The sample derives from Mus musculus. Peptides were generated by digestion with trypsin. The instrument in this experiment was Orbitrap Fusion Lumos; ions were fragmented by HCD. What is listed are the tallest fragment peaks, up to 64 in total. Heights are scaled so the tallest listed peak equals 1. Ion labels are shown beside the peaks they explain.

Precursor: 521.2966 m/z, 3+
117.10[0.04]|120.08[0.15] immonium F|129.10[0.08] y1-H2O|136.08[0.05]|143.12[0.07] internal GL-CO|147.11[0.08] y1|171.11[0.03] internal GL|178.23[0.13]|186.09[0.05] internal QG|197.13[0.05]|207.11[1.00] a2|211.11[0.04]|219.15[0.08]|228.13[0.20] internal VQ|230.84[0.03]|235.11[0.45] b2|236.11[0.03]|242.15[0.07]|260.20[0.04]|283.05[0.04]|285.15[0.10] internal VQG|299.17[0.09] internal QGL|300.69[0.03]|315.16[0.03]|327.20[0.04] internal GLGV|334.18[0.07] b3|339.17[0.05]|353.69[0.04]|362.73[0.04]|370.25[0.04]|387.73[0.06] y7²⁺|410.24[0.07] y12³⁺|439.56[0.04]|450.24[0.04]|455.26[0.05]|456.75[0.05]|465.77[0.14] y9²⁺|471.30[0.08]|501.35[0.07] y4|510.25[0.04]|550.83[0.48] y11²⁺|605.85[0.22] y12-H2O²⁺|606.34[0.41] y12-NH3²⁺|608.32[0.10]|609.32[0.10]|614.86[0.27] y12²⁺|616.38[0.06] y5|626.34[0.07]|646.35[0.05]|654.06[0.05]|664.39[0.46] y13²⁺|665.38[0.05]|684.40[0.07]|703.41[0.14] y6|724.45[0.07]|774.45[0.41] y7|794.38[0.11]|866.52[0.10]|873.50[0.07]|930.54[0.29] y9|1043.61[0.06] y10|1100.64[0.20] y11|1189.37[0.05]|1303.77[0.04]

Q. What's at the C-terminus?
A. Lysine, symbol K.

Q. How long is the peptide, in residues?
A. Its length is 15 residues.

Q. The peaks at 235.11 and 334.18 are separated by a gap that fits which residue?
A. Between the peaks lies a gap of 99.07, matching valine (V), for which the residue mass is 99.07.

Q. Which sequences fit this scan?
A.
* SFVQGLGVASDVVRK 99%